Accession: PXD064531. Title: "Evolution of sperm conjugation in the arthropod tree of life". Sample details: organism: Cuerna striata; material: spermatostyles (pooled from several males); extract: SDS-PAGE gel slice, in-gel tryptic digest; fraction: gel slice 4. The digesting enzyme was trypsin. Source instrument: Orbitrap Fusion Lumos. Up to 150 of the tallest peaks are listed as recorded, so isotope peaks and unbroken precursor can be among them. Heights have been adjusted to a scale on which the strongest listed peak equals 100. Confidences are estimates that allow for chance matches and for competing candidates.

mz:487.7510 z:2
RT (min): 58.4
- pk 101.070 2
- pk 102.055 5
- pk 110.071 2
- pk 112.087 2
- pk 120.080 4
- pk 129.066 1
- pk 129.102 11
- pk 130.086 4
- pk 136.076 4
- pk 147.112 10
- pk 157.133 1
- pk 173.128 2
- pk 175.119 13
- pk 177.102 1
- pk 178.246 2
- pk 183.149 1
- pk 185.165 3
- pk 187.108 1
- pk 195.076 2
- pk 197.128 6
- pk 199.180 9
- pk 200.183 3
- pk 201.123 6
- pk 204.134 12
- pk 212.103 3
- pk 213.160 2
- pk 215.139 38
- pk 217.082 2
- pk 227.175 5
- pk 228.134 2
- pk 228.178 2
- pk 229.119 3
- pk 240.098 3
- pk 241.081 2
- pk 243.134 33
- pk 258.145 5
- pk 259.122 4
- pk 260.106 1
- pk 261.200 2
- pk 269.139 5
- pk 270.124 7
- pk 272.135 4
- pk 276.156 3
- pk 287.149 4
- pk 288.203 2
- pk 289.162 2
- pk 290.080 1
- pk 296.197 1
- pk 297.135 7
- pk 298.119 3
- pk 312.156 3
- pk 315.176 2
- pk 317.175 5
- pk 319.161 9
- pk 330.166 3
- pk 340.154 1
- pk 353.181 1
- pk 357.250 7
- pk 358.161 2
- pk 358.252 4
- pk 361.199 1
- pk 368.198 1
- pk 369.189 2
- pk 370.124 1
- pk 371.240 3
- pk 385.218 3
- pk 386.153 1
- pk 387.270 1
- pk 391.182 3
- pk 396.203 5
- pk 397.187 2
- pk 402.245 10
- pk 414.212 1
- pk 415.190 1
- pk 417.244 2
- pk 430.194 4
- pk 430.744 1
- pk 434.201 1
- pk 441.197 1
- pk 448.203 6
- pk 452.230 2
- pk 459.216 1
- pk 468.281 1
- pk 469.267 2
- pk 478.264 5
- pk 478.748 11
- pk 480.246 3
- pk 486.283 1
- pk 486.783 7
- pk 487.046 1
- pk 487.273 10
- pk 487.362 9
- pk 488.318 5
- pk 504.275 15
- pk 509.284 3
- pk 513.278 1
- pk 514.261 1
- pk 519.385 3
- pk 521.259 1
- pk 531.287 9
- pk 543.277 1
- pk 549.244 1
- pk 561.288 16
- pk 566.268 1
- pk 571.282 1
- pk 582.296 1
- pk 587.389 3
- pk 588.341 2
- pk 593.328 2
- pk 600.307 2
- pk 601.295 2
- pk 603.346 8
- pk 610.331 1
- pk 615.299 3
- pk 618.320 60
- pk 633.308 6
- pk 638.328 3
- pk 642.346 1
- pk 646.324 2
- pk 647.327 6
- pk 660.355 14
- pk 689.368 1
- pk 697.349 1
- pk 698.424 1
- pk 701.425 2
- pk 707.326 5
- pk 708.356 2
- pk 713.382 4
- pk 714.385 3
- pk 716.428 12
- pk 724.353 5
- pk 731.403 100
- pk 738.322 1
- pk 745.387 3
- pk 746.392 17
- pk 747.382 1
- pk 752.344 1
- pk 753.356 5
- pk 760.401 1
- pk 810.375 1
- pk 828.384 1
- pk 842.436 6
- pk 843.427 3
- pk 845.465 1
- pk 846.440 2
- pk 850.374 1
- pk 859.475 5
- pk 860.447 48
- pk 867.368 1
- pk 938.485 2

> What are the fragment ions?
101.07 [a1], 102.06 [Imm-E], 129.10 [y1-18], 130.09 [y1-17], 147.11 [y1], 187.11 [y2-17], 204.13 [y2], 287.15 [a2], 297.14 [b2-18], 298.12 [b2-17], 319.16 [y3], 396.20 [b3-18], 397.19 [b3-17], 414.21 [b3], 430.19 [y4-18], 448.20 [y4], 478.75 [prec-18^2+], 509.28 [b4-18], 543.28 [y5-18], 561.29 [y5], 638.33 [b5-18], 642.35 [y6-18], 660.36 [y6], 753.36 [b6-18], 810.38 [b7-18], 828.38 [b7], 846.44 [y7]

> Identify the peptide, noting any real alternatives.
QWVLEDGK
ID confidence: 0.99

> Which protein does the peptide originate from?
4a-hydroxytetrahydrobiopterin dehydratase (g.10047, A0A1B6EHD1, Cuerna arida), residues 67 to 74; the same sequence is also encoded elsewhere (other genes: 1).

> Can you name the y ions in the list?
y1, y2, y3, y4, y5, y6 and y7.

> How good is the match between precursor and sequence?
Referenced to the computed m/z of 487.7507, the error is +0.6 ppm.

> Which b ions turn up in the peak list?
b3 and b7.